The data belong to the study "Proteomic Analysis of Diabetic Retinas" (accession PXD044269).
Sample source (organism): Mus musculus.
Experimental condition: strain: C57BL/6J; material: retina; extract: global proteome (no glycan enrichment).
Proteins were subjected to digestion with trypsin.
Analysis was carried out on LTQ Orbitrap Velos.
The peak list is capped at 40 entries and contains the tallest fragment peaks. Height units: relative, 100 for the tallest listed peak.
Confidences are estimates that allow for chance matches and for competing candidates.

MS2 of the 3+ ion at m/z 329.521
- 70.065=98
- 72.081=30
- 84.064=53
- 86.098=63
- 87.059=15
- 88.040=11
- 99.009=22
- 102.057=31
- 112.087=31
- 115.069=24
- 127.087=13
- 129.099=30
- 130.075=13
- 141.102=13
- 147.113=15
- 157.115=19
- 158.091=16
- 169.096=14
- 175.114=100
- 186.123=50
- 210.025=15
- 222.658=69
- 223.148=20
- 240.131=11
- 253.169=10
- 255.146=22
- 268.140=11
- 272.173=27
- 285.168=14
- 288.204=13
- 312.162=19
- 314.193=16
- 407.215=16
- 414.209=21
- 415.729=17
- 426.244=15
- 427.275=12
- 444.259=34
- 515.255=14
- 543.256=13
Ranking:
  RQEELRR 0.95
Modifications: none
Elemental formula: C39H71N17O13
Monoisotopic mass: 985.5417 Da
Cleavages seen: 4 of 6
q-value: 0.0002
Measured neutral mass: 985.541 Da
Ions assigned: immonium L/I at 86.098, immonium E at 102.057, immonium R-NH3 at 112.087, y1-NH3 at 158.091, y3++ at 222.658, b2-NH3 at 268.140, b2 at 285.168, y2-NH3 at 314.193, y6-NH3++ at 407.215, b3 at 414.209, y6++ at 415.729, y3-NH3 at 427.275, a4 at 515.255, b4 at 543.256